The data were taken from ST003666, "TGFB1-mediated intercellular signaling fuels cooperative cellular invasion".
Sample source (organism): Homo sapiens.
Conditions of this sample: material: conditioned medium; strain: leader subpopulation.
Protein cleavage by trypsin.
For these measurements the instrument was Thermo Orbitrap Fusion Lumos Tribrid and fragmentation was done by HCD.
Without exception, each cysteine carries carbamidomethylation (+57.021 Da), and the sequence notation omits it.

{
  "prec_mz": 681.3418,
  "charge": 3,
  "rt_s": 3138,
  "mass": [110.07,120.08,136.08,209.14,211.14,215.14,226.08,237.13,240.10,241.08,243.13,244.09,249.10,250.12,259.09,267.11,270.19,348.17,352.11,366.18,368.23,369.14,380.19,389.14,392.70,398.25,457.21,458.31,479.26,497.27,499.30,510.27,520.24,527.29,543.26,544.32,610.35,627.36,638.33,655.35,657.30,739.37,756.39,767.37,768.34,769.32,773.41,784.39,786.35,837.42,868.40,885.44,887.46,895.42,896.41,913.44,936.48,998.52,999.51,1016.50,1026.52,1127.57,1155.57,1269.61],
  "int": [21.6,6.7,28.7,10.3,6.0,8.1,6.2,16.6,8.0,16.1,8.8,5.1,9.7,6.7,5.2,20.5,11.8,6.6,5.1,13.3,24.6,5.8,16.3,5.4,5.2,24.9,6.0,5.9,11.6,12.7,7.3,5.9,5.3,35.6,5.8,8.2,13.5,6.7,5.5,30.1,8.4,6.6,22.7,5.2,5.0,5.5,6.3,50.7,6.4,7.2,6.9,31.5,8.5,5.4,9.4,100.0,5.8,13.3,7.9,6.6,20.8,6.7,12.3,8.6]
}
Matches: {"RLQEQEELENYIEHVL": "99%"}
Modifications: none
Formula: C89H140N24O31
Share of listed intensity explained: 82%
Cleavages seen: 12 of 15
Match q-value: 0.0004
Source protein: Neurosecretory protein VGF (VGF, O15240)
Residues: 596-611
Organism: Homo sapiens
Precursor neutral mass: 2041.004 Da
Peptide ends: one end was not made by the enzyme
Order taken from the database: R1-L2, H14-L16
Ions assigned: y3 at 368.23, y4 at 497.27, y5 at 610.35, y6 at 773.41, y7 at 887.46, y8 at 1016.50, b2 at 270.19, b3 at 398.25, b4 at 527.29, b5 at 655.35, b6 at 784.39, b6^2 at 392.70, b7 at 913.44, b8 at 1026.52, b9 at 1155.57, b10 at 1269.61, y4-18 at 479.26, b4-17 at 510.27, b5-17 at 638.33, b6-17 at 767.37, b7-18 at 895.42, b7-17 at 896.41, a4 at 499.30, a5 at 627.36, a7 at 885.44, a8 at 998.52, a9 at 1127.57, internal-HV-28 at 209.14, internal-EL-28 at 215.14, internal-EN-18 at 226.08, internal-HV at 237.13, internal-EE-18 at 241.08, internal-EL at 243.13, internal-EN at 244.09, internal-EH-18 at 249.10, internal-EE at 259.09, internal-EH at 267.11, internal-EHV-18 at 348.17, internal-EHV at 366.18, internal-IEH at 380.19, internal-LENY at 520.24, internal-YIEH at 543.26, immonium H at 110.07, immonium Y at 136.08